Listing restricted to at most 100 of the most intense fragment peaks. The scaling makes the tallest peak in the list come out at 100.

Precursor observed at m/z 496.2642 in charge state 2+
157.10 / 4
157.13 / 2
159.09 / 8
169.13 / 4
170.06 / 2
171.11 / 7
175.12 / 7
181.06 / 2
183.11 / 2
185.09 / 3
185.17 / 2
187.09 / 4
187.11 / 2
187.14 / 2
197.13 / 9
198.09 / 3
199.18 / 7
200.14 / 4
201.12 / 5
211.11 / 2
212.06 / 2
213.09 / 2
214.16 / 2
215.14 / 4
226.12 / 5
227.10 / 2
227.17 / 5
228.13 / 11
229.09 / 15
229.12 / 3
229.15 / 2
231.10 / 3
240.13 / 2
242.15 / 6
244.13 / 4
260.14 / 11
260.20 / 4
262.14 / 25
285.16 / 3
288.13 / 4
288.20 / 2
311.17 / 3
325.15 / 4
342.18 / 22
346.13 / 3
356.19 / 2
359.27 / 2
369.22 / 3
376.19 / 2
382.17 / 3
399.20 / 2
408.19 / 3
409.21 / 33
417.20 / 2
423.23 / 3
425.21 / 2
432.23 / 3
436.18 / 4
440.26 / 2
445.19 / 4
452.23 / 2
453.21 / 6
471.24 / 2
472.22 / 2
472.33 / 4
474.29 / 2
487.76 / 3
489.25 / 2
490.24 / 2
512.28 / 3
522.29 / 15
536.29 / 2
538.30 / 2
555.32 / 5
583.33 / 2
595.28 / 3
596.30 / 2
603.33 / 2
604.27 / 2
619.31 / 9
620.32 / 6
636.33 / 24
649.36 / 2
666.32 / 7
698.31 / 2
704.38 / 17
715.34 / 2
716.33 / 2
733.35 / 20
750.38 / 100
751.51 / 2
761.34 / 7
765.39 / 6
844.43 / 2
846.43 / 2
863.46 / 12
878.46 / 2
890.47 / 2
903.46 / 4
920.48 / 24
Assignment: AGINNLFDK (near certain)
Calculated monoisotopic mass: 990.5134 Da
Explained intensity: 59%
Bonds covered: 7 of 8
Protein match: Outer membrane protein c (oprC, O66812)
Position in protein: 638-646
Observed mass: 990.514 Da
Specificity: one end was not made by the enzyme
Residues the ladder does not order: D8-K9
Peak labels: 171.11 -> internal GI; 200.14 -> internal IN-CO; 214.16 -> a3; 228.13 -> internal IN; 229.09 -> internal NN; 242.15 -> b3; 244.13 -> y2-H2O; 262.14 -> y2; 285.16 -> internal GIN; 342.18 -> internal INN; 356.19 -> b4; 376.19 -> internal LFD; 399.20 -> internal GINN; 409.21 -> y3; 432.23 -> y7²⁺; 453.21 -> b5-NH3; 489.25 -> internal NNLF; 522.29 -> y4; 619.31 -> y5-NH3; 636.33 -> y5; 733.35 -> y6-NH3; 750.38 -> y6; 846.43 -> y7-NH3; 863.46 -> y7; 903.46 -> y8-NH3; 920.48 -> y8

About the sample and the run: Sample species: Aquifex aeolicus. Experimental condition: strain: VF5; material: cells; medium: SME mineral medium with thiosulfate under H2/CO2; time: late exponential phase; extract: total protein extract (5% SDS), S-Trap digestion. The protein sample was treated with trypsin for digestion. Fragment spectra were generated by HCD and measured on Q Exactive.